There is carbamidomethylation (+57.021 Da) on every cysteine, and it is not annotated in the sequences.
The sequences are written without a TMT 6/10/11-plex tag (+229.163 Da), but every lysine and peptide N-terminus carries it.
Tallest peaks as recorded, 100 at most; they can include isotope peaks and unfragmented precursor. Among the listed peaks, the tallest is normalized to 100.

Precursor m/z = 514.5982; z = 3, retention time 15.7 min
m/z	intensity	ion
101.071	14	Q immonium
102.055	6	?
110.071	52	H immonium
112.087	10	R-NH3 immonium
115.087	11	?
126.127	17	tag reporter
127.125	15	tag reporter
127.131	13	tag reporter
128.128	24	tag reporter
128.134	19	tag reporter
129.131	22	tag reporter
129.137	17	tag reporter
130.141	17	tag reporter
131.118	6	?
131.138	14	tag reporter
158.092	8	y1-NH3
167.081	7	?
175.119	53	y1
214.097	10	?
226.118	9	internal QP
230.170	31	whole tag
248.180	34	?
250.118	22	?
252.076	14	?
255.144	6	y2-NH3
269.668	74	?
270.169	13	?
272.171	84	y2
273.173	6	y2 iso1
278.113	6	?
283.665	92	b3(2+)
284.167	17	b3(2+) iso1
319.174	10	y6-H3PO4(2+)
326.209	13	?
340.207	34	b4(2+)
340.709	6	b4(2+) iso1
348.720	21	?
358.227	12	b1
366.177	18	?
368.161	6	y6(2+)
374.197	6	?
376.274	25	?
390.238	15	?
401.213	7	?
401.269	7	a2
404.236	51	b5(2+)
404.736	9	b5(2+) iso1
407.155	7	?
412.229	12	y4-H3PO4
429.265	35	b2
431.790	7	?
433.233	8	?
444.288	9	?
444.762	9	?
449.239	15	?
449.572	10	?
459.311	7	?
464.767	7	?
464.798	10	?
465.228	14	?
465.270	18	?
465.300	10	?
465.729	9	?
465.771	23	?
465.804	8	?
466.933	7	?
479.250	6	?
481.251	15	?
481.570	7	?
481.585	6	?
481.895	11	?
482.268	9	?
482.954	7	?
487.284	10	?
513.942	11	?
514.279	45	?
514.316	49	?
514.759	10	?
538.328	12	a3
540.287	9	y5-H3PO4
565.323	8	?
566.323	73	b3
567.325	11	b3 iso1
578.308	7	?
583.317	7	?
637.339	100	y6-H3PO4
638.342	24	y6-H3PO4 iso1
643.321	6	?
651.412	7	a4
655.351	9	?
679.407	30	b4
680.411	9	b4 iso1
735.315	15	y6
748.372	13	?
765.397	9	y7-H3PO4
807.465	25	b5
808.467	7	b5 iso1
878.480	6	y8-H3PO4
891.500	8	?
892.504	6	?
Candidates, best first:
- QAHLQPQAS[Phospho]PR [0.99]
Calculated monoisotopic mass: 1540.7714 Da
Error: +0.9 ppm
Intensity explained: 59%
Source protein: Tyrosine-protein phosphatase non-receptor type 13 isoform X1 (ptpn13, A0AB32T9N8)
Observed mass: 1540.773 Da

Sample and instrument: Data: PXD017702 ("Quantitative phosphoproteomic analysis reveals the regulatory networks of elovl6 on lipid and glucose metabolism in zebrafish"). The origin of the sample is Danio rerio. Sample details: material: liver; extract: IMAC phosphopeptide enrichment; tmt mix: wild type and elovl6 knockout livers. For digestion, trypsin was used. Measured on Q Exactive Plus (HCD).